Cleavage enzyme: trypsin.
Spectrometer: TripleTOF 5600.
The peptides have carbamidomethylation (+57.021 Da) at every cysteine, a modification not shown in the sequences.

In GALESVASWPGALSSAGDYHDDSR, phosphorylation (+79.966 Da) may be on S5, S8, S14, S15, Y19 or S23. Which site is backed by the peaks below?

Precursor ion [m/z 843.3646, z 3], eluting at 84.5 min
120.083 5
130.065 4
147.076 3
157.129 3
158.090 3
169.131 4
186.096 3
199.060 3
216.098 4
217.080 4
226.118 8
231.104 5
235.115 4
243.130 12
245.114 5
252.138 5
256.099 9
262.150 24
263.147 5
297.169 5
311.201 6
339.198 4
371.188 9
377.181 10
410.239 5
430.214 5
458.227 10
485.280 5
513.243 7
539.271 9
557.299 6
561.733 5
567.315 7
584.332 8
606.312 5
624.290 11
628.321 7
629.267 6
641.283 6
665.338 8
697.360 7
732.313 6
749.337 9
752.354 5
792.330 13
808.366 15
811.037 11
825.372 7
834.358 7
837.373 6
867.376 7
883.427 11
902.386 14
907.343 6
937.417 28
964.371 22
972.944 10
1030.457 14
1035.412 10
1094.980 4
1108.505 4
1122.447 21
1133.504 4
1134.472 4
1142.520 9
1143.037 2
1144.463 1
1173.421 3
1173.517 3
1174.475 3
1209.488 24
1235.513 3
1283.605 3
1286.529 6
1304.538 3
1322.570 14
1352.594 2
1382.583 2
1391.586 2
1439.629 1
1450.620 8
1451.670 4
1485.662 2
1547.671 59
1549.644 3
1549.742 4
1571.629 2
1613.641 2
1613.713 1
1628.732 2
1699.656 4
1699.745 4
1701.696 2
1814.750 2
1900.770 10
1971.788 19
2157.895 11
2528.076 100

Evidence: b_5 at 458.227, y_17 at 1900.770 and y_18 at 1971.788. Fits S8. Does not fit S5. Judged by y_11 at 1209.488, y_12 at 1322.570 and y_15 at 1547.671, the fit is to S8 and not to S14. Compatible with y_10 at 1122.447, y_11 at 1209.488 and y_15 at 1547.671: S8. Not compatible: S15. The site of modification is S8; the peptide is GALESVAS(+79.97)WPGALSSAGDYHDDSR.

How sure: confident
Explained peaks: {"p": 2528.08, "y_15": 1547.67, "y_18-98^2": 937.42, "y_2": 262.15, "y_11": 1209.49, "y_8": 964.37, "y_10": 1122.45, "y_18": 1971.79, "y_12": 1322.57, "y_20-98^2": 1030.46, "y_6": 792.33, "b_9-98": 883.43, "y_20": 2157.90, "y_9": 1035.41, "y_3": 377.18, "b_5": 458.23, "y_17": 1900.77, "b_4": 371.19, "int. PGA": 226.12, "y_14": 1450.62, "b_8-98": 697.36, "y_16^2": 867.38, "b_7": 628.32, "b_6": 557.30, "y_7": 907.34, "p-18^3": 837.37, "y_5": 629.27, "y_10^2": 561.73, "y_21-98^2": 1094.98, "int. SAG": 216.10, "y_1-17": 158.09, "y_12-18": 1304.54}